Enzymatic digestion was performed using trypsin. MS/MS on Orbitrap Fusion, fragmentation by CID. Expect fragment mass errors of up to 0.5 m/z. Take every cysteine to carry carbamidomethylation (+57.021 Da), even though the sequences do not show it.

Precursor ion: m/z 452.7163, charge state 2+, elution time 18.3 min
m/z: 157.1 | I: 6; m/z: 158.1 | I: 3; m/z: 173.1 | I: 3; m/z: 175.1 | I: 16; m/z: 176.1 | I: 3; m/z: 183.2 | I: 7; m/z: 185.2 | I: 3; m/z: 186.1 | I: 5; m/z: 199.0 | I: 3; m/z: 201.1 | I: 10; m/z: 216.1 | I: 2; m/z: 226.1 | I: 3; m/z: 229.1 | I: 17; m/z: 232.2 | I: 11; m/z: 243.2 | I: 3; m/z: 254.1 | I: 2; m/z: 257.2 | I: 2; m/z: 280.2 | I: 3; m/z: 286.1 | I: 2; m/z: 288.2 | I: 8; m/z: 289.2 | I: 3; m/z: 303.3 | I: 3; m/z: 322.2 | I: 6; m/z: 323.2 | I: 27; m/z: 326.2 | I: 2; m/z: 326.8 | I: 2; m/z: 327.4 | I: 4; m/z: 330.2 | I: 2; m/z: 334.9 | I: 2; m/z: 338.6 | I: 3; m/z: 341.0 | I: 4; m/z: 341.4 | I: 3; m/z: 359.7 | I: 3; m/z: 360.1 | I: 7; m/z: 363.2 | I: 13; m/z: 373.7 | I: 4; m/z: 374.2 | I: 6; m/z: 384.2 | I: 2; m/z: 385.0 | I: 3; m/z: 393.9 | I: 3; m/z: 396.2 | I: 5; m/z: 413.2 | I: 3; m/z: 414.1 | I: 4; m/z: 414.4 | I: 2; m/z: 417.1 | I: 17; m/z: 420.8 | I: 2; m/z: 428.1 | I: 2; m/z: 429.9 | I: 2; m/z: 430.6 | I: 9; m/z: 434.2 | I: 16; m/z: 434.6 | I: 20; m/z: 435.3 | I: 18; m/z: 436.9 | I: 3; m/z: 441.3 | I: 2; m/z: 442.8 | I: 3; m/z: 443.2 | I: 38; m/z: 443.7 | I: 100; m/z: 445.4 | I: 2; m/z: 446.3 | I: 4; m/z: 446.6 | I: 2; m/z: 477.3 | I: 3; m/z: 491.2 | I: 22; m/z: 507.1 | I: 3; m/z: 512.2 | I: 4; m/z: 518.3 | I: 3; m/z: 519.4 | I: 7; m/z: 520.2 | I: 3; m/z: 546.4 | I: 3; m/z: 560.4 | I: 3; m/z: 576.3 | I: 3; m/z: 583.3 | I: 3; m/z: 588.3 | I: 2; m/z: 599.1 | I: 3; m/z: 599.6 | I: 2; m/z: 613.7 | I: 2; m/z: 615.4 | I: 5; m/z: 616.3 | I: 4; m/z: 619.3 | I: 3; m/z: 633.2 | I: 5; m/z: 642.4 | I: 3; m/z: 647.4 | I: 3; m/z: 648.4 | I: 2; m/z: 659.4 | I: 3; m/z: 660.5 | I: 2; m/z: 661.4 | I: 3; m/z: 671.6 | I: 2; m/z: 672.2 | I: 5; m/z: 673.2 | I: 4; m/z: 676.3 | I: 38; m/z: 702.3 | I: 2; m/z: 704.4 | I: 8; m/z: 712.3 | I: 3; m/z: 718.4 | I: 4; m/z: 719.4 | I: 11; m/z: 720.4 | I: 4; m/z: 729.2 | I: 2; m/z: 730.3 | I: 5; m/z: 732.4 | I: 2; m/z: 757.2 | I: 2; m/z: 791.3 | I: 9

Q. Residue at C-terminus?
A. Arginine, R.

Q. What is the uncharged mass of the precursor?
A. It is 903.418 Da, since (m/z − 1.00728) × 2 gives that value.

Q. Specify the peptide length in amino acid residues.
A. 8 residues in total.

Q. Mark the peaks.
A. 175.1 = y1 | 232.2 = y2 | 363.2 = y3 | 491.2 = y4 | 619.3 = y5 | 676.3 = y6 | 791.3 = y7 | 229.1 = b2 | 286.1 = b3 | 414.1 = b4 | 730.3 = b7 | 157.1 = y1-H2O | 712.3 = b7-H2O | 201.1 = a2 | 443.7 = precursor-H2O^2

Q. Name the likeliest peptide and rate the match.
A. LDGQQMGR
Match probability: 0.99